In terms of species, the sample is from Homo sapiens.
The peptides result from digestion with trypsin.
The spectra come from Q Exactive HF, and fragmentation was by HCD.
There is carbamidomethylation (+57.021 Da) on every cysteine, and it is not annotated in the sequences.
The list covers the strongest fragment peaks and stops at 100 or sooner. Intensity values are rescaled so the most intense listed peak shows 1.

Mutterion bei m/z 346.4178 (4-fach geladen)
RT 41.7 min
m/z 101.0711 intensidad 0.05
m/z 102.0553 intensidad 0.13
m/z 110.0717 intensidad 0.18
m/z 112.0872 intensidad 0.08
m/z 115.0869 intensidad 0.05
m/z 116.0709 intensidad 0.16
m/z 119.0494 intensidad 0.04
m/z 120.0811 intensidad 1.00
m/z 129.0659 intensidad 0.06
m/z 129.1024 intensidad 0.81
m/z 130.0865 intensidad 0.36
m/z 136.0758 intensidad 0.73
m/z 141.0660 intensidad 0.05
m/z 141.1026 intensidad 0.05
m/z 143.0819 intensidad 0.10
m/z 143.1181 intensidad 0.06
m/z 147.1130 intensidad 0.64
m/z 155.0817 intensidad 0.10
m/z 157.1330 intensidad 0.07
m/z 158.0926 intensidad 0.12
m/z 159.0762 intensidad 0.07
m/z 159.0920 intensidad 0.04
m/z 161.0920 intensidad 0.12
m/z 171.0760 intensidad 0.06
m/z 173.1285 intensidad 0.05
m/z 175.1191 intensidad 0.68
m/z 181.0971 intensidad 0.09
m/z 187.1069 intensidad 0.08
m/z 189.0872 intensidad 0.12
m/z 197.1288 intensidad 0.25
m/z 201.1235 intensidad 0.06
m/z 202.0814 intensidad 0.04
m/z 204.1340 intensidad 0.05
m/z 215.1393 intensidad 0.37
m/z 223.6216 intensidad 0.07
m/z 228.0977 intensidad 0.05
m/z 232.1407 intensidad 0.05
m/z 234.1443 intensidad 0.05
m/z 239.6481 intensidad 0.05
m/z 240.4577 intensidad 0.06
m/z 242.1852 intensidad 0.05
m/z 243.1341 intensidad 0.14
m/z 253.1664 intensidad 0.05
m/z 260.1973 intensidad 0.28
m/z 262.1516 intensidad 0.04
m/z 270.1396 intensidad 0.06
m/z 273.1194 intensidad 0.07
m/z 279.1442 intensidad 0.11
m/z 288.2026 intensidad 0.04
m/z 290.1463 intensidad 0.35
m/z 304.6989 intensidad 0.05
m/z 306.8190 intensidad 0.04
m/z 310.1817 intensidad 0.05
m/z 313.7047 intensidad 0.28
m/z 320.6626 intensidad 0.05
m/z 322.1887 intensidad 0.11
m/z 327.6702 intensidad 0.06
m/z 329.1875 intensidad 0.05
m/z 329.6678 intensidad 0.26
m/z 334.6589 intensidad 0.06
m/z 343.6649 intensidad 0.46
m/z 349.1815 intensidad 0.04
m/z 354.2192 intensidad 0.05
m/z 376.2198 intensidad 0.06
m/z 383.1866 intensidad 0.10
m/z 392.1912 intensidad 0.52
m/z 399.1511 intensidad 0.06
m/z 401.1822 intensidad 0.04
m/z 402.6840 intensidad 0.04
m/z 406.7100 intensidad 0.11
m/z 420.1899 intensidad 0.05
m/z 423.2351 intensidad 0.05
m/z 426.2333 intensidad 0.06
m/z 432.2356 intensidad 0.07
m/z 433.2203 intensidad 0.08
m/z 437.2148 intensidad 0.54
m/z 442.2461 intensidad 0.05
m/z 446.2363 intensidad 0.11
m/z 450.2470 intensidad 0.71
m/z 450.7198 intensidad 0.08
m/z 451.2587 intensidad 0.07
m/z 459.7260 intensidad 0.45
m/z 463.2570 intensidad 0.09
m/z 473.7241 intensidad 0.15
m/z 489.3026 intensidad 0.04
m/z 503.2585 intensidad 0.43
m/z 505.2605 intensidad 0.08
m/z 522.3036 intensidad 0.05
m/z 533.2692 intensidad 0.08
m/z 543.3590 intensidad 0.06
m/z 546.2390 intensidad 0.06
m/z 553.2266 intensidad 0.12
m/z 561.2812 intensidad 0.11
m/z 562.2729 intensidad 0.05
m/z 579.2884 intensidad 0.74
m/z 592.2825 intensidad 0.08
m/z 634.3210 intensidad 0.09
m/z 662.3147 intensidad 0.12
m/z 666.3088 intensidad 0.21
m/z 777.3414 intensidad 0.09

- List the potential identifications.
  ERDREPYFDR
Confidence in the match: secure

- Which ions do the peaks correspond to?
  - a1, 102.06
- immonium R-17, 112.09
- immonium F, 120.08
- immonium Y, 136.08
- y1-17, 158.09
- y1, 175.12
- b4-18(2+), 270.14
- y2-17, 273.12
- b4(2+), 279.14
- y2, 290.15
- b5-18(2+), 334.66
- b5(2+), 343.66
- b6-18(2+), 383.19
- b6(2+), 392.19
- b3, 401.18
- y3-17, 420.19
- y3, 437.21
- b7(2+), 473.72

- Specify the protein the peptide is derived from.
  YLP motif-containing protein 1 (YLPM1, P49750), residues 1689 to 1698.

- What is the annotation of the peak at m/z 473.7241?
  What appears at m/z 473.7241 is b7(2+), namely the first 7 residues (ERDREPY), charge 2+.

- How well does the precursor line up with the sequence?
  Taking 346.4166 as the calculated m/z, the error equals +3.3 ppm.